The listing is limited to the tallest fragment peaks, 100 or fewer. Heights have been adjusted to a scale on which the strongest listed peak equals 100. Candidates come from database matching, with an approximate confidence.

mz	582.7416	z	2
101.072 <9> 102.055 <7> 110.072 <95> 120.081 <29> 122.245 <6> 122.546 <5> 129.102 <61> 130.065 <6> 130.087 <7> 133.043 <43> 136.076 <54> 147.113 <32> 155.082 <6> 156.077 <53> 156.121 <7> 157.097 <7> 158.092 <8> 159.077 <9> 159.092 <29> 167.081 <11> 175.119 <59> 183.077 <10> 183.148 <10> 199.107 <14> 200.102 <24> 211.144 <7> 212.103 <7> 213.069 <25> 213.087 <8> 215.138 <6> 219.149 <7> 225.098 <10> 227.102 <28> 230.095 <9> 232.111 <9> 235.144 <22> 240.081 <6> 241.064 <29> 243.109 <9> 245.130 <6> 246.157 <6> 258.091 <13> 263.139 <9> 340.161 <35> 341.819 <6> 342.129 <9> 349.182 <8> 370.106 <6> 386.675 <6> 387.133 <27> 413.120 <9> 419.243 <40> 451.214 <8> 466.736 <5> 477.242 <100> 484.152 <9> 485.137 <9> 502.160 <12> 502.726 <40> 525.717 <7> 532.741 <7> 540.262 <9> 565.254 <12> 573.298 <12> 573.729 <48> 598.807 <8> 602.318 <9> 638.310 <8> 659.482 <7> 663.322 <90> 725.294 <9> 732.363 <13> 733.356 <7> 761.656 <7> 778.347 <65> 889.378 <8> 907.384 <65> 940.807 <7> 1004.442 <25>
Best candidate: C[Carbamidomethyl]PEDWGASSR, probability 0.99
Mods: carbamidomethylation on C1 | Monoisotopic mass: 1163.4666 Da | Mass error: +1.8 ppm | Explained intensity: 47% | Bond coverage: 7 of 9 | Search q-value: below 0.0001 | Protein: Macrophage mannose receptor 1 (MRC1, P22897) | Location: 646-655 | Observed mass: 1163.469 Da | Order not fixed by the main ion series: G6-A7
Peak labels: y5 at 477.24, y6 at 663.32, y7 at 778.35, y8 at 907.38, y1 at 175.12, parent-H2O^2+ at 573.73, a1 at 133.04, y9^2+ at 502.73, imm(W) at 159.09, internal-PE at 227.10, b3 at 387.13, y9 at 1004.44, internal-PE-CO at 199.11, b2 at 258.09, b4 at 502.16, internal-AS at 159.08, internal-PED at 342.13, b4-H2O at 484.15, a2 at 230.10, y3 at 349.18, y8-H2O at 889.38, y1-NH3 at 158.09, imm(E) at 102.06, b2-H2O at 240.08

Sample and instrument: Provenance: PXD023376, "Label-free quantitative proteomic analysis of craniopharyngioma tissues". Sample: Homo sapiens. Conditions of this sample: material: tumor tissue; clinical group: papillary craniopharyngioma. Peptides were produced with trypsin as the protease. Fragmentation: HCD; instrument: Q Exactive Plus.